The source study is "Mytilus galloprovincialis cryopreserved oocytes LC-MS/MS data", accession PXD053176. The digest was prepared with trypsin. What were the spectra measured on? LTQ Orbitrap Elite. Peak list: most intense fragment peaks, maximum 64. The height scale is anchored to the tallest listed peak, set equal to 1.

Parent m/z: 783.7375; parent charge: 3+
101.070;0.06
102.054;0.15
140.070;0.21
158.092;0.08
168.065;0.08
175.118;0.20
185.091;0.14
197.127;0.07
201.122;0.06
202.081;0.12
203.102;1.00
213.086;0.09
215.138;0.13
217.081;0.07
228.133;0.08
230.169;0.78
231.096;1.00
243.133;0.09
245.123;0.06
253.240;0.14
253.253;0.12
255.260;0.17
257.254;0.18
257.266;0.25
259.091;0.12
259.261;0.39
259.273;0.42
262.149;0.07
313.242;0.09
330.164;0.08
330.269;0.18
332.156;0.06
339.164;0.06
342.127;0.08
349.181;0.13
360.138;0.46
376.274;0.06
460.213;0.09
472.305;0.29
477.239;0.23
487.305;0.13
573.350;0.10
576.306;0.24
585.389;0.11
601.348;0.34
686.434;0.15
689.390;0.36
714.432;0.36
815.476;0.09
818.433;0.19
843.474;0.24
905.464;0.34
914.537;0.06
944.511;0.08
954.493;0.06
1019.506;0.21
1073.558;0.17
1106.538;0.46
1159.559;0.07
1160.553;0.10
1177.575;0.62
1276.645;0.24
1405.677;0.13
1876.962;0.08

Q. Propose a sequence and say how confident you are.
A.
#1 TEELNK[TMT6plex]EVASNSELVQSSR - near certain, 99%

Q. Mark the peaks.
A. imm(Q) = 101.07 | imm(E) = 102.05 | y1-NH3+ = 158.09 | y1+ = 175.12 | int(SN) = 202.08 | a2+ = 203.10 | b2-H2O+ = 213.09 | int(EL-CO) = 215.14 | int(SE) = 217.08 | int(LN) = 228.13 | cleaved tag = 230.17 | b2+ = 231.10 | int(EL) = 243.13 | y2-NH3+ = 245.12 | int(EE) = 259.09 | y2+ = 262.15 | int(SEL) = 330.16 | y3-NH3+ = 332.16 | b3-H2O+ = 342.13 | y3+ = 349.18 | b3+ = 360.14 | y4-NH3+ = 460.21 | int(NK[TMT6plex]) = 472.31 | y4+ = 477.24 | int(K[TMT6plex]E) = 487.31 | y5+ = 576.31 | int(LNK[TMT6plex]) = 585.39 | int(NK[TMT6plex]E) = 601.35 | y6+ = 689.39 | int(ELNK[TMT6plex]) = 714.43 | y7+ = 818.43 | y8+ = 905.46 | b6+ = 944.51 | y9+ = 1019.51 | b7+ = 1073.56 | y10+ = 1106.54 | y11-H2O+ = 1159.56 | y11-NH3+ = 1160.55 | y11+ = 1177.58 | y12+ = 1276.65 | y13+ = 1405.68

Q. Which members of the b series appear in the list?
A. b2, b3, b6 and b7.

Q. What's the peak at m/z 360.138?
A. The identity of the m/z 360.138 peak is b3+: the first 3 residues (TEE), charge 1+.

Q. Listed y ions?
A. y1, y2, y3, y4, y5, y6, y7, y8, y9, y10, y11, y12 and y13.

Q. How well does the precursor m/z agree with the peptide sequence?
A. Calculation gives m/z 783.7414, hence an error of -4.9 ppm.